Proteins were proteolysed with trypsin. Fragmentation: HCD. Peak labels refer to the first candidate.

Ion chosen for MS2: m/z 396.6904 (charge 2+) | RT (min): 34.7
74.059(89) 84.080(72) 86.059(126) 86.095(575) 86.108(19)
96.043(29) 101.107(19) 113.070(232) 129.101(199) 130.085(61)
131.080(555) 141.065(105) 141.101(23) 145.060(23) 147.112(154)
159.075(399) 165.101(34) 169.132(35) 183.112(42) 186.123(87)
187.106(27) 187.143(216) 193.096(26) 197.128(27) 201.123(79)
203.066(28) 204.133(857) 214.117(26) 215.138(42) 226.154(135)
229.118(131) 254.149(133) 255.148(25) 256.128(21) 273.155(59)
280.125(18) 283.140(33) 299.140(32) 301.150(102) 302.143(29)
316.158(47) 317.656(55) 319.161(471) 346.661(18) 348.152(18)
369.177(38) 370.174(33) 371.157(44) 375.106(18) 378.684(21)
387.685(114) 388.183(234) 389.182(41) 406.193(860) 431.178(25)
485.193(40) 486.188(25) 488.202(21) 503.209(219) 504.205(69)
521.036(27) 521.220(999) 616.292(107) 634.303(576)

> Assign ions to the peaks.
[(147.112, "y1"), (204.133, "y2"), (319.161, "y3"), (406.193, "y4"), (521.220, "y5"), (634.303, "y6"), (317.656, "y6++"), (159.075, "b2"), (129.101, "y1-H2O"), (130.085, "y1-NH3"), (186.123, "y2-H2O"), (187.106, "y2-NH3"), (301.150, "y3-H2O"), (388.183, "y4-H2O"), (503.209, "y5-H2O"), (616.292, "y6-H2O"), (141.065, "b2-H2O"), (254.149, "b3-H2O"), (369.177, "b4-H2O"), (131.080, "a2"), (387.685, "precursor-H2O++"), (187.143, "int TL-CO"), (197.128, "int TL-H2O"), (201.123, "int LD-CO"), (203.066, "int DS"), (215.138, "int TL"), (229.118, "int LD"), (431.178, "int LDSN(deam)"), (74.059, "imm. T"), (84.080, "imm. K-NH3"), (86.095, "imm. L/I"), (101.107, "imm. K")]

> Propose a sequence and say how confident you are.
GTLDSN(deam)GK - very strong

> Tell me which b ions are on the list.
b2.

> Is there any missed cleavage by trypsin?
No.